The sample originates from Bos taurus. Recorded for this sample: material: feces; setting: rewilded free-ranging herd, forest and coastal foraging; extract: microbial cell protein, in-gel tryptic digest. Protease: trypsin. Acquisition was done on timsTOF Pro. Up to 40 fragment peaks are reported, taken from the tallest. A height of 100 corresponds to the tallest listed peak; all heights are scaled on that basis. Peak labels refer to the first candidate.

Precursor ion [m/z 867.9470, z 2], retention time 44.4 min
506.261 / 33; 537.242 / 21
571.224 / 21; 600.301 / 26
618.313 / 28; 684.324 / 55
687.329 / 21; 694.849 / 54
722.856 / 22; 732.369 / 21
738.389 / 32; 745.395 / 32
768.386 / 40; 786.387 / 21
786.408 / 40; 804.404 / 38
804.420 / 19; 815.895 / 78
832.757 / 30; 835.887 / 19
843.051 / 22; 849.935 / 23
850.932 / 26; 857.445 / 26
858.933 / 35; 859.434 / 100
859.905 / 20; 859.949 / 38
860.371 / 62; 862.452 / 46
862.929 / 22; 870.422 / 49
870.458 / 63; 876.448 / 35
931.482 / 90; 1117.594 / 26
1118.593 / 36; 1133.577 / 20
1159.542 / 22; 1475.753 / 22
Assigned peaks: {"931.482": "y9", "1117.594": "y11", "745.395": "y15^2+", "618.313": "b7", "804.404": "b9", "600.301": "b7-H2O", "687.329": "b8-H2O", "786.408": "b9-H2O", "857.445": "b10-H2O", "858.933": "parent-H2O^2+", "859.434": "parent-NH3^2+"}
What it could be:
1) TGSGTTLSVAGADVQ[Deamidated]TLR - possible
Precursor neutral mass: 1733.879 Da